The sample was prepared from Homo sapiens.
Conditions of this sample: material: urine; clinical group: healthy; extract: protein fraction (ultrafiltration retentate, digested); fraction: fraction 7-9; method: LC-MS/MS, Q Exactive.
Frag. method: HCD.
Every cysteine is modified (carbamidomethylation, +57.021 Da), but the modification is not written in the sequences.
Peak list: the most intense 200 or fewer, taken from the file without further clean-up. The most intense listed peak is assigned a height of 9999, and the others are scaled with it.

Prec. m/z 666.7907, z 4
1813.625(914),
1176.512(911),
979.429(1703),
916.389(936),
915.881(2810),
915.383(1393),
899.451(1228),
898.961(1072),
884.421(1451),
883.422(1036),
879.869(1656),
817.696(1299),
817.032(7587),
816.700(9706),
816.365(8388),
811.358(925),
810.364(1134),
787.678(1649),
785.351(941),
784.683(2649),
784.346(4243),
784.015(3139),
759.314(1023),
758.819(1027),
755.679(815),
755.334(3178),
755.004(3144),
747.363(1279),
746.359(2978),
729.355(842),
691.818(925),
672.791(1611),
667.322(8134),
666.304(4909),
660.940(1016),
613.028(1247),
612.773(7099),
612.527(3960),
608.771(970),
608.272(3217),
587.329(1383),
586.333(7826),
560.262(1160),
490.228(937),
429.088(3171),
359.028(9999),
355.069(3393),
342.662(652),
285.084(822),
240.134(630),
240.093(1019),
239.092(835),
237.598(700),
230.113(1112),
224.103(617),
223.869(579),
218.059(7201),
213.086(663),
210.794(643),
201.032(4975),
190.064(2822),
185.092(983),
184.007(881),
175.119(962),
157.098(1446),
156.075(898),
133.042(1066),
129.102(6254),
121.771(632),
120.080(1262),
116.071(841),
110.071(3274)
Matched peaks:
| m/z | ion |
|---|---|
| 175.119 | y(1) +R |
| 586.333 | y(5) |
| 746.359 | y(6) +C |
| 883.422 | y(7) +H |
| 608.272 | y(10)^2 +ACT |
| 672.791 | y(11)^2 +E |
| 758.819 | y(13)^2 +GD |
| 879.869 | y(15)^2 +NQ |
| 915.383 | y(16)^2 +A |
| 979.429 | y(17)^2 +K |
| 755.004 | y(20)^3 +GTF |
| 784.015 | y(21)^3 +S |
| 816.365 | y(22)^3 +P |
| 612.527 | y(22)^4 |
| 218.059 | b(2) +GC |
| 190.064 | a(2) |
| 157.098 | int PS-CO |
| 185.092 | int PS |
| 490.228 | int PSGTF |
| 110.071 | H immonium |
| 120.080 | F immonium |
| 133.042 | C(cam) immonium |
| 608.771 | y(10)^2 13C |
| 612.773 | y(22)^4 13C |
| 613.028 | y(22)^4 13C2 |
| 747.363 | y(6) 13C |
| 755.334 | y(20)^3 13C |
| 759.314 | y(13)^2 13C |
| 784.346 | y(21)^3 13C |
| 784.683 | y(21)^3 13C2 |
| 816.700 | y(22)^3 13C |
| 817.032 | y(22)^3 13C2 |
| 915.881 | y(16)^2 13C |
| 916.389 | y(16)^2 13C2 |
Top hit: GCPSGTFKANQGDEACTHCPINSR (prob. 0.99)
Modifications: only the fixed ones
Protein match: Ephrin type-B receptor 2 (EPHB2, P29323)
Organism: Homo sapiens
Observed mass: 2663.134 Da